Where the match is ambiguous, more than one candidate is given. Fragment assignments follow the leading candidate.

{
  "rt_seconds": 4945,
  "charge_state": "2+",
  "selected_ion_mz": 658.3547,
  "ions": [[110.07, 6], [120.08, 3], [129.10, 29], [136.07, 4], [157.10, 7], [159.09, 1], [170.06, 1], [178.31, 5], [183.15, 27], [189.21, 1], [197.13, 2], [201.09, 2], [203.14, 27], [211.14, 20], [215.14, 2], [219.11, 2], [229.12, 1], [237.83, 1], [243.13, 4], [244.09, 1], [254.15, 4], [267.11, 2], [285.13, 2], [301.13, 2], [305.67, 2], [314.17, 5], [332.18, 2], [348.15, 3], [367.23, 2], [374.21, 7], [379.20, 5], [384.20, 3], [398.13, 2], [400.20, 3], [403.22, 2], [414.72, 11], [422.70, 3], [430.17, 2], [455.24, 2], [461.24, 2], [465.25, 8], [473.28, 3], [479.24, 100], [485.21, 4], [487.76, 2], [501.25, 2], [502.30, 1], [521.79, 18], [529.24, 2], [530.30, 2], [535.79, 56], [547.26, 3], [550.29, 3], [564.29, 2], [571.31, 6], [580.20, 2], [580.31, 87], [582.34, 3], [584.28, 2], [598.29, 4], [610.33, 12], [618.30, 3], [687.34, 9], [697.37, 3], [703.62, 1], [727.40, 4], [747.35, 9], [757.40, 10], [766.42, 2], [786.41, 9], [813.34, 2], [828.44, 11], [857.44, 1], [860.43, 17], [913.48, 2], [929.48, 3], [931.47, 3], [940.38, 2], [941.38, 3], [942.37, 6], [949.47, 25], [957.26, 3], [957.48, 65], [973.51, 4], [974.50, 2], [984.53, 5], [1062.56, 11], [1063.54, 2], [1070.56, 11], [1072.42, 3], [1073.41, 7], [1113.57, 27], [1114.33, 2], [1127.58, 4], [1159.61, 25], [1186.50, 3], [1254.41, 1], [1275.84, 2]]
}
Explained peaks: 203.14 y2 +LA | 332.18 y3 +E | 403.22 y4 +A | 550.29 y5 +F | 687.34 y6 +H | 786.41 y7 +V | 949.47 y8 +Y | 1062.56 y9 +L | 1159.61 y10 +P | 580.31 y10++ | 157.10 b2 +GV | 254.15 b3 +P | 367.23 b4 +L | 530.30 b5 +Y | 766.42 b7 +VH | 984.53 b9 +FA | 1113.57 b10 +E | 314.17 y3-H2O | 931.47 y8-H2O | 571.31 y10-H2O++ | 129.10 a2 | 502.30 a5 | 348.15 FAE internal | 374.21 PLY internal | 384.20 VHF internal | 400.20 YVH internal | 455.24 VHFA internal | 461.24 FAEL internal | 473.28 VPLY internal | 485.21 HFAE internal | 547.26 YVHF internal | 610.33 PLYVH internal | 757.40 PLYVHF internal | 110.07 Imm-H | 120.08 Imm-F | 136.07 Imm-Y
Plausible peptides:
  GVPLYVHFAELA (confidence 0.99)
PTMs: none
Chemical formula: C64H94N14O16
Monoisotopic mass: 1314.6972 Da
Precursor error: -1.8 ppm
Backbone bonds with an ion: 9 of 11
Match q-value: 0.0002
Measured neutral mass: 1314.695 Da
Peptide ends: one end was not made by the enzyme

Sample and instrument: Species in the dataset: Yarrowia lipolytica and Rhodotorula toruloides. The sample: strain: IFO0880; material: cells; method: label-free data-dependent acquisition, Orbitrap Fusion Lumos. The peptides result from digestion with trypsin. Fragment ions were generated by HCD.